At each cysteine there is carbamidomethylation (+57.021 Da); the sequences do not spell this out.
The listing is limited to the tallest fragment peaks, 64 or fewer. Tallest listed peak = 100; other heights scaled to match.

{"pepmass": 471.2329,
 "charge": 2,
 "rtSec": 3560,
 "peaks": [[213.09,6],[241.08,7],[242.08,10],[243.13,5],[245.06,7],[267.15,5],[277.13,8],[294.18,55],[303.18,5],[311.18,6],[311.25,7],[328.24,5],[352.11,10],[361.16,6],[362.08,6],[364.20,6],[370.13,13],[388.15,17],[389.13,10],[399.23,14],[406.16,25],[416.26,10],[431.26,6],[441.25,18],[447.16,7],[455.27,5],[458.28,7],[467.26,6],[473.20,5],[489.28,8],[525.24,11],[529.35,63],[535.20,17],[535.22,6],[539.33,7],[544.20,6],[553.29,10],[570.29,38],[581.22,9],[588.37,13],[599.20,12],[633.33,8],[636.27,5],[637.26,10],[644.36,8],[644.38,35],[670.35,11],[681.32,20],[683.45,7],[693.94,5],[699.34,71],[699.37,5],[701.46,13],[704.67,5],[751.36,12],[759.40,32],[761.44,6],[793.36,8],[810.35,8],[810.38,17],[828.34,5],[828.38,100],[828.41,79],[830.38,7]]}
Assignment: LEEEFFK - 99%
Modifications: none
Elemental formula: C45H64N8O14
Calculated mass: 940.4542 Da
Error: -3.1 ppm
Bond coverage: 5 of 6
Source protein: Guanosine-diphosphatase (gdp1, Q9UT35)
Protein positions: 161-167
Organism: Schizosaccharomyces pombe
Peak labels:
| m/z | ion |
|---|---|
| 828.38 | y6 |
| 699.34 | y5 |
| 294.18 | y2 |
| 570.29 | y4 |
| 406.16 | EEF internal |
| 681.32 | y5-18 |
| 441.25 | y3 |
| 810.38 | y6-18 |
| 535.20 | EEEF internal |
| 388.15 | EEF-18 internal |
| 243.13 | b2 |

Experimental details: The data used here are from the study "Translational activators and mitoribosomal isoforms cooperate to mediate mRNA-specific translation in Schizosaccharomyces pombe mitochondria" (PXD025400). Species of origin: Schizosaccharomyces pombe 927. Sample details: material: mitochondria; extract: anti-cMyc immunoprecipitate. Proteolysis was carried out with trypsin. For these measurements the instrument was timsTOF Pro.